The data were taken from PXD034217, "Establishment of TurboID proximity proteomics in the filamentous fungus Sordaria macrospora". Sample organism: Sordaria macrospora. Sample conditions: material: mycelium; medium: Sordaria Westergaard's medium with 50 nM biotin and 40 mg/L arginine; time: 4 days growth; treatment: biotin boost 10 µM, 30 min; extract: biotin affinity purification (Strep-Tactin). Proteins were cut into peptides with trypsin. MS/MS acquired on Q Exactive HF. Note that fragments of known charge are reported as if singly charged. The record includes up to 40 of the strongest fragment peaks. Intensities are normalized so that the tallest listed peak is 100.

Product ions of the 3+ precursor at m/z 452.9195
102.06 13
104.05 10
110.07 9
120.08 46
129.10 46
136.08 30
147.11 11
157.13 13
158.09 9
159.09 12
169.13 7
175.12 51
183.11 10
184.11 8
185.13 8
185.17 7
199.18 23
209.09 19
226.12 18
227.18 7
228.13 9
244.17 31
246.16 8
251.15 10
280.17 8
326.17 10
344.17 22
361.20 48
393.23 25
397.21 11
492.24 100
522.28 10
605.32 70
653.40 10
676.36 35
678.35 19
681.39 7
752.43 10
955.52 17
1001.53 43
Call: LNKPS[Formyl]IALMWR
Chance of being right: 85%
Competing matches: something unlisted [15%]
PTMs: formylation on S5; Chemical formula: C62H101N17O15S; Monoisotopic mass: 1355.7384 Da; Error: -1.3 ppm; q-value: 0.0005; Organism: Sordaria macrospora; Residues the ladder does not order: L1-N2, P4-I6
Fragment annotation: 104.05 -> M immonium | 157.13 -> int IA-28 | 158.09 -> y1-17 | 159.09 -> W immonium | 175.12 -> y1 | 185.13 -> int IA | 228.13 -> b2 | 344.17 -> y2-17 | 361.20 -> y2 | 397.21 -> int PS[Formyl]IA | 492.24 -> y3 | 605.32 -> y4 | 653.40 -> a6 | 676.36 -> y5 | 681.39 -> b6 | 752.43 -> b7 | 1001.53 -> y8